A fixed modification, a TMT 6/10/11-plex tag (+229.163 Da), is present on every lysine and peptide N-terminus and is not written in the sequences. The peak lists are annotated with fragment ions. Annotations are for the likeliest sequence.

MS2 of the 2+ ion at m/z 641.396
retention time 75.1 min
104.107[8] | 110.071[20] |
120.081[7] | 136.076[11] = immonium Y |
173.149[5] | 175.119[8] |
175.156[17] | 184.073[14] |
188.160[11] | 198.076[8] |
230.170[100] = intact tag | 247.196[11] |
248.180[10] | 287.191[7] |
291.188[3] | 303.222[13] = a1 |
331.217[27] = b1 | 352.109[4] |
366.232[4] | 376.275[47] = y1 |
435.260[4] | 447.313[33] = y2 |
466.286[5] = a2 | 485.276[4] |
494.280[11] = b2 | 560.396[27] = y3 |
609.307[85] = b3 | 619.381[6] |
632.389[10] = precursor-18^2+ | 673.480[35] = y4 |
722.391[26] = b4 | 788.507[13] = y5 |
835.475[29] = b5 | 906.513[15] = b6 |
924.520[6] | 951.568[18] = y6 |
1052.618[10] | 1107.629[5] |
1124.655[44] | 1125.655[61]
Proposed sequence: TYDILAK [99%]
Elemental formula: C54[13C]8H102N10[15N]2O16 | Theoretical neutral mass: 1280.7746 Da | Explained intensity: 65% | Backbone bonds with an ion: 6 of 6 | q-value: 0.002 | Measured neutral mass: 1280.777 Da | Stretches of unproven order: none

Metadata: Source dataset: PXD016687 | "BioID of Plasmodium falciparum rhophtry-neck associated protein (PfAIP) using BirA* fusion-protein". The sample material stems from Plasmodium falciparum. The study characterises the rhoptry protein ARO and its interacting protein AIP in Plasmodium falciparum and their role in red blood cell invasion. Proximity biotinylation (DiQ-BioID) was used: parasites expressing PfAIP-2xFKBP-GFP and a mCherry-FRB-BirA* ligase were split into rapalog-treated and untreated cultures, biotinylated proteins were enriched and compared by TMT labelling. Experimental condition: material: schizont-infected erythrocytes; genotype: PfAIP-2xFKBP-GFP with mCherry-FRB-BirA* ligase; extract: streptavidin enrichment of biotinylated proteins; method: TMT labelling, nanoLC-MS/MS Q Exactive Plus, positive DDA; mixed samples: rapalog-treated and untreated. Peptides were generated by digestion with trypsin.